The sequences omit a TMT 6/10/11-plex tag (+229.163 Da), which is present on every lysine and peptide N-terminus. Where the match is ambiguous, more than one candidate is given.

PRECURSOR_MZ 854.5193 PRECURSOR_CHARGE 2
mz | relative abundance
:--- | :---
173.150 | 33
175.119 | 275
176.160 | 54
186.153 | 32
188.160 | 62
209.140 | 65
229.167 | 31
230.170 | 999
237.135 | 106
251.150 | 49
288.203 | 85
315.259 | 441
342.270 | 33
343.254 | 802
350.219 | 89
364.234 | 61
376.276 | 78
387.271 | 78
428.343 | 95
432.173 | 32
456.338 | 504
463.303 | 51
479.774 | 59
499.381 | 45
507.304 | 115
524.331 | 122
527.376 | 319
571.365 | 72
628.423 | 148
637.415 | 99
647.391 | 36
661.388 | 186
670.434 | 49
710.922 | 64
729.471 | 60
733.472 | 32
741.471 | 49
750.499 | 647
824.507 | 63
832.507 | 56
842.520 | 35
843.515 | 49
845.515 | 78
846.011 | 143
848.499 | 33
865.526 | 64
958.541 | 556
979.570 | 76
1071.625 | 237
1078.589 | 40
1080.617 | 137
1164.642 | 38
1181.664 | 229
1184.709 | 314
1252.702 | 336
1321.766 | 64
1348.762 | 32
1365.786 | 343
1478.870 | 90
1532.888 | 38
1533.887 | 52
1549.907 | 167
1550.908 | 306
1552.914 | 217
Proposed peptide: LLATTNDILHVIR [0.99]
Modifications: only the fixed ones
Monoisotopic mass: 1707.0246 Da
Precursor mass error: -0.3 ppm
Cleavages seen: 12 of 12
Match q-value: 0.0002
Order not fixed by the main ion series: none
Fragment matches: y1 175.119 | int(HV-CO) 209.140 | whole tag 230.170 | int(HV) 237.135 | int(LH) 251.150 | y2 288.203 | a1 315.259 | b1 343.254 | int(LHV) 350.219 | int(ILH) 364.234 | y3 387.271 | a2 428.343 | int(TTND) 432.173 | b2 456.338 | int(ILHV) 463.303 | a3 499.381 | y4-NH3 507.304 | y4 524.331 | b3 527.376 | b4 628.423 | y5 637.415 | b10^2 661.388 | b11^2 710.922 | b5 729.471 | y6-NH3 733.472 | y6 750.499 | b6 843.515 | precursor-H2O^2 845.515 | precursor-NH3^2 846.011 | y7-NH3 848.499 | y7 865.526 | b7 958.541 | y8 979.570 | b8 1071.625 | y9 1080.617 | y10-NH3 1164.642 | y10 1181.664 | b9 1184.709 | y11 1252.702 | b10 1321.766 | y12-NH3 1348.762 | y12 1365.786

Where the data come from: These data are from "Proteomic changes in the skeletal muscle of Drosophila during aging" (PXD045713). In terms of species, the sample is from Drosophila melanogaster. Sample conditions: run type: fraction series; strain: w1118; material: thorax (skeletal muscle), male; mixed conditions: age 1 week and 8 weeks; fraction: 11. Protease: trypsin. Instrument: Orbitrap Fusion; fragmentation: HCD.